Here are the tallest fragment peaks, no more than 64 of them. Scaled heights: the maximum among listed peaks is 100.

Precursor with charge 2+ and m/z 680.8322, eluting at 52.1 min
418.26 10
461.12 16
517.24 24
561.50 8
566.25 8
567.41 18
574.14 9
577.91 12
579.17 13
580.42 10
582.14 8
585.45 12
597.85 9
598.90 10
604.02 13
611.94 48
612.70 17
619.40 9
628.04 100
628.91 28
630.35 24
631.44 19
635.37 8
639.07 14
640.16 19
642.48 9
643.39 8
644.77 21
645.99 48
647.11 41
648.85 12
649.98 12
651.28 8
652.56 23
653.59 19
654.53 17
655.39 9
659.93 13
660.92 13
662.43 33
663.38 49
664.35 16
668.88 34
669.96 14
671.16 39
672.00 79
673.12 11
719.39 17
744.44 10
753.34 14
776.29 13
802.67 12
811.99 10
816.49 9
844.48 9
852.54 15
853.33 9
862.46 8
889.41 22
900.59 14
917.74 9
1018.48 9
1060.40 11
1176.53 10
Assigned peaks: {"y4": 461.12, "y6": 776.29, "y7": 889.41, "y8": 1018.48, "y10": 1176.53, "b9": 1060.40, "p-H2O^2+": 672.00}
Peptide: AIGTEIEWC(cam)PGK (0.99)
Modified residues: carbamidomethylation on C9
Chemical formula: C60H93N15O19S
Precursor mass error: +0.4 ppm
Matched intensity: 13%
Cleavages seen: 6 of 11
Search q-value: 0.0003
Order not fixed by the main ion series: A1-I2, G3-T4, E7-W8, P10-K12

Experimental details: Peptides were produced with trypsin as the protease. The technique used to fragment the peptides was CID. The fragment scans are low resolution (about ±0.5 m/z).